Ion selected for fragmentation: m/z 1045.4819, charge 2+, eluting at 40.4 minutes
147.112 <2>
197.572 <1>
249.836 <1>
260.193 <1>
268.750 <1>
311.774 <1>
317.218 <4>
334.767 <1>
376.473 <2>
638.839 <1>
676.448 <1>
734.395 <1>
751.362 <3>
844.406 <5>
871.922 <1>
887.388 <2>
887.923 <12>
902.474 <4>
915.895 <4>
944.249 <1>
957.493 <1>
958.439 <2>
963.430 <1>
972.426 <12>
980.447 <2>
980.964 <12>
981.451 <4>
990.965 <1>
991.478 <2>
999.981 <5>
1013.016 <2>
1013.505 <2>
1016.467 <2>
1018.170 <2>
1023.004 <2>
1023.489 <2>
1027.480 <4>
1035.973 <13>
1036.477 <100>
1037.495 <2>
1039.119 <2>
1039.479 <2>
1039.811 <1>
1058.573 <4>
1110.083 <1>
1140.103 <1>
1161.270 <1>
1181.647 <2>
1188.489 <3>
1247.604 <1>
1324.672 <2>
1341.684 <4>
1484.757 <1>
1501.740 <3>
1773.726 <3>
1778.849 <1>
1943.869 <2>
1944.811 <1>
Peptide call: EWSWC[Carbamidomethyl]GPERPAGC[Carbamidomethyl]SLGLK (confidence 99%)
Modifications: carbamidomethylation on C5 and carbamidomethylation on C13; Chemical formula: C91H136N26O27S2; Monoisotopic mass: 2088.9510 Da; Bonds covered: 11 of 17; Measured neutral mass: 2088.949 Da; Order not fixed by the main ion series: G6-E8, P10-A11, G12-L15
Labelled peaks: 147.11 y1 | 260.19 y2 | 317.22 y3 | 734.40 y7 | 902.47 y9 | 1058.57 y10 | 1341.68 y13 | 1501.74 y14 | 751.36 y14(2+) | 844.41 y15(2+) | 887.92 y16(2+) | 980.96 y17(2+) | 1188.49 b9 | 1773.73 b15 | 887.39 b15(2+) | 915.90 b16(2+) | 1943.87 b17 | 972.43 b17(2+) | 1324.67 y13-NH3 | 963.43 b17-H2O(2+) | 1036.48 precursor-H2O(2+)

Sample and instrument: Conditions of this sample: run type: standard. Ion dissociation was performed by HCD. Origin: chemical peptide synthesis.